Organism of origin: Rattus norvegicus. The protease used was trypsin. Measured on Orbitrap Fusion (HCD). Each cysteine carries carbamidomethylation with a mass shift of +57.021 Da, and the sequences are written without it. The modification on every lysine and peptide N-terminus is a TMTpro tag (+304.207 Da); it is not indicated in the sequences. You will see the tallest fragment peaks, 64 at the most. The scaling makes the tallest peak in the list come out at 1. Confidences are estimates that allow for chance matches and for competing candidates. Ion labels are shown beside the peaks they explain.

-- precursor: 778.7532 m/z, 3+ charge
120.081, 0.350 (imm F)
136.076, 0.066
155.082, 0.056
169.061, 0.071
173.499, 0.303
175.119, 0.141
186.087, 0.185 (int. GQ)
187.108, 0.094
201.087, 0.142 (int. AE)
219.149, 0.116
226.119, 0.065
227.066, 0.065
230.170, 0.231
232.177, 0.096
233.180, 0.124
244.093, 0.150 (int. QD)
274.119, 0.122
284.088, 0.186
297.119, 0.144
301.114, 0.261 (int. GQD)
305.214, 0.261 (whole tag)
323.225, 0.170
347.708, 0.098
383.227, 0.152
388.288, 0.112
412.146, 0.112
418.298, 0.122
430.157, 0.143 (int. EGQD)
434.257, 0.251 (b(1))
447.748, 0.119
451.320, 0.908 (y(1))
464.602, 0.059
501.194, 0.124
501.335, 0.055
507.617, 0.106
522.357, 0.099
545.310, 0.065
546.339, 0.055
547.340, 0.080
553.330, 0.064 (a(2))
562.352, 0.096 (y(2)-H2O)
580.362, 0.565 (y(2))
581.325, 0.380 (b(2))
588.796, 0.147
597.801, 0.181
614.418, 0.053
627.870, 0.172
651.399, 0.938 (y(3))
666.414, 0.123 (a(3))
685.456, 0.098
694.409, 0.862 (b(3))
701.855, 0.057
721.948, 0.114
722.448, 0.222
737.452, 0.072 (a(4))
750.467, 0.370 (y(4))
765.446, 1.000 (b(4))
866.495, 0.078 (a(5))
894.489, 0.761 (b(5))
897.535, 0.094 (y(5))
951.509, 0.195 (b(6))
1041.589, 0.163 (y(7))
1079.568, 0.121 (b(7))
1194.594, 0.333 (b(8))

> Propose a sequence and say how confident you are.
EFLAEGQDVGSFVAEK
Assignment confidence: 99%

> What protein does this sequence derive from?
Eukaryotic translation initiation factor 4 gamma 1 (Eif4g1, D3ZU13), residues 1404 to 1419; number of other genes with the same peptide: 2.